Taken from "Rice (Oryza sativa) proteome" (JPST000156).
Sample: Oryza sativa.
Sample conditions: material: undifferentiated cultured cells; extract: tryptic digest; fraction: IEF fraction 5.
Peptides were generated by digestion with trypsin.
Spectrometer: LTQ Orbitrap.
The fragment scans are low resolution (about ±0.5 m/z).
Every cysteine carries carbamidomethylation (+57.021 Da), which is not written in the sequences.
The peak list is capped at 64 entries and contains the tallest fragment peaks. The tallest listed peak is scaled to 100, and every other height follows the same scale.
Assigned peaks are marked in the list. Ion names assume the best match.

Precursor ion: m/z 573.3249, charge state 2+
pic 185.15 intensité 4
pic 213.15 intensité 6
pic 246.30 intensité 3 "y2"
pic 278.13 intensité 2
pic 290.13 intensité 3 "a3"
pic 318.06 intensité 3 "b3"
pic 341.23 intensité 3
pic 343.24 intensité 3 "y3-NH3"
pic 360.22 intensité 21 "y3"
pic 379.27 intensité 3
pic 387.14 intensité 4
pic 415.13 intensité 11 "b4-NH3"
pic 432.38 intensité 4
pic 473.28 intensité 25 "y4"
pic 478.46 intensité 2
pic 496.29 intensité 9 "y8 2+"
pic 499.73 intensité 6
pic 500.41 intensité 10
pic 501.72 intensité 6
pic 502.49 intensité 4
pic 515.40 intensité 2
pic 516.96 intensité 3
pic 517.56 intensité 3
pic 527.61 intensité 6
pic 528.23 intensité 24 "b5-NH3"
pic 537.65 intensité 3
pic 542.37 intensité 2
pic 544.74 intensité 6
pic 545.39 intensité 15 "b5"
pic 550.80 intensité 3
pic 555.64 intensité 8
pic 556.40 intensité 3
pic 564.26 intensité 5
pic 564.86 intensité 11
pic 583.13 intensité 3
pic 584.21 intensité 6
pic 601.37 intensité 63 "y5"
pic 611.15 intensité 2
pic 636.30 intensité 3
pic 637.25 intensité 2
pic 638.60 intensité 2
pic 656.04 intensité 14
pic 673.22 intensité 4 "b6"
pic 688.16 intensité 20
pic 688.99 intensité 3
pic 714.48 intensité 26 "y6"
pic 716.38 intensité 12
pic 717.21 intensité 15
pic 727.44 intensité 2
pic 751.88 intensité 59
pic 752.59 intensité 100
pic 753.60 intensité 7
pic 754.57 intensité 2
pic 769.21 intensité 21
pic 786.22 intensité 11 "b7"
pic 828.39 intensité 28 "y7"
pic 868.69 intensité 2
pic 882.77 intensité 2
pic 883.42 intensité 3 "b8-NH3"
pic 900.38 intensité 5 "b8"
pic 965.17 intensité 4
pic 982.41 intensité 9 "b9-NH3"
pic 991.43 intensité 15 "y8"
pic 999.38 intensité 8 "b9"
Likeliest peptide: GPYNIQINVK
Confidence: secure
Could also be: n/a
Chemical formula: C52H84N14O15; Calculated mass: 1144.6241 Da; Precursor error: +9.8 ppm; Share of listed intensity explained: 42%; Backbone bonds with an ion: 8 of 9; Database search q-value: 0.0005; Observed mass: 1144.635 Da; Order not fixed by the main ion series: G1-P2